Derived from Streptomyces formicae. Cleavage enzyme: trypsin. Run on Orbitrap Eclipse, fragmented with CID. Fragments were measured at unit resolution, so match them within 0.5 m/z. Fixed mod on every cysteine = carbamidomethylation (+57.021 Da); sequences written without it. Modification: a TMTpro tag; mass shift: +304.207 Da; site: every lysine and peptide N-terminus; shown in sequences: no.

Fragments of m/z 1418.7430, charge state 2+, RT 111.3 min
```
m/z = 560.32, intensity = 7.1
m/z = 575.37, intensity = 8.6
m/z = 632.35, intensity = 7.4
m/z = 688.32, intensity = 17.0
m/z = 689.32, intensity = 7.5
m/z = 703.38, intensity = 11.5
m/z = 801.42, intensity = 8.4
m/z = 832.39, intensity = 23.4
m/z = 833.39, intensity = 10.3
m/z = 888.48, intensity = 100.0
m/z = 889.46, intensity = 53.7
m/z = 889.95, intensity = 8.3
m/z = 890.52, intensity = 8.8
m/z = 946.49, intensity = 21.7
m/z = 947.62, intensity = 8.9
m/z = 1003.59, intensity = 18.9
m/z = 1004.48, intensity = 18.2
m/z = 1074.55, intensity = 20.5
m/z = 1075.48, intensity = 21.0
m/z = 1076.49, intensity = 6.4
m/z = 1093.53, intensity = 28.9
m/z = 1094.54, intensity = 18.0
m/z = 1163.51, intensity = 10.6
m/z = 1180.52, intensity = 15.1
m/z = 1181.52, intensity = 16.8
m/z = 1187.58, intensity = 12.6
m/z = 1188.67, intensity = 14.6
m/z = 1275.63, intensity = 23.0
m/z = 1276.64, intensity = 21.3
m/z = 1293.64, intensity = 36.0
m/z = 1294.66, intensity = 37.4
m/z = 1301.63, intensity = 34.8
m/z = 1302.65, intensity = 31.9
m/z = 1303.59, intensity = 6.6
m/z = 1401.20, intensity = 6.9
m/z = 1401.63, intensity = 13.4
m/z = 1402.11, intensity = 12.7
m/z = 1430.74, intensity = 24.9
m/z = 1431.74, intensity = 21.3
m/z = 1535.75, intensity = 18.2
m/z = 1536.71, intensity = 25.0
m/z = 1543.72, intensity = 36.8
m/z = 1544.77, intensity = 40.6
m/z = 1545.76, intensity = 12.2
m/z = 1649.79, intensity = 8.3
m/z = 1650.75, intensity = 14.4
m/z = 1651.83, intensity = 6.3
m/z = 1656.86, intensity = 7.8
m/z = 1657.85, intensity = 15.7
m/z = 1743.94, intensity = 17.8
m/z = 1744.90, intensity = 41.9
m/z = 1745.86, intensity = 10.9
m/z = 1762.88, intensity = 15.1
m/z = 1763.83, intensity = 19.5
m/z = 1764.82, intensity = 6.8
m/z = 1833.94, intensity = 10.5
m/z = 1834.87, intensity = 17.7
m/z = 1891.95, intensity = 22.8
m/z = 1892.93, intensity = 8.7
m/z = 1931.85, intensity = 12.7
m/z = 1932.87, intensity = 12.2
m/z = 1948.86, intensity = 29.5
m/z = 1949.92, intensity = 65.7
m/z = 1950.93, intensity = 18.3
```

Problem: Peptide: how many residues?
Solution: Residues: 26.

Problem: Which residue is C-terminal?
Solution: R = arginine.

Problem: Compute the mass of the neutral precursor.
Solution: 2835.471 Da, i.e. (m/z − 1.00728) × 2.

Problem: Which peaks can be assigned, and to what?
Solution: 560.32 y6, 688.32 y8, 801.42 y9, 888.48 y10, 1003.59 y11, 1074.55 y12, 1187.58 y13, 1301.63 y14, 1430.74 y15, 1543.72 y16, 1656.86 y17, 1743.94 y18, 1188.67 y24++, 575.37 b3, 632.35 b4, 703.38 b5, 832.39 b6, 946.49 b7, 1093.53 b8, 1180.52 b9, 1293.64 b10, 1535.75 b12, 1649.79 b13, 1762.88 b14, 1833.94 b15, 1948.86 b16, 1075.48 b8-H2O, 1163.51 b9-NH3, 1275.63 b10-H2O, 1744.90 b14-H2O, 1931.85 b16-NH3, 689.32 y8 13C, 833.39 b6 13C, 889.46 y10 13C, 947.62 b7 13C, 1094.54 b8 13C, 1302.65 y14 13C, 1431.74 y15 13C, 1544.77 y16 13C, 1763.83 b14 13C, 1932.87 b16-NH3 13C

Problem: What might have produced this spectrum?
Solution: GVNGAENFSIIENLADSLGAAVGASR (99%)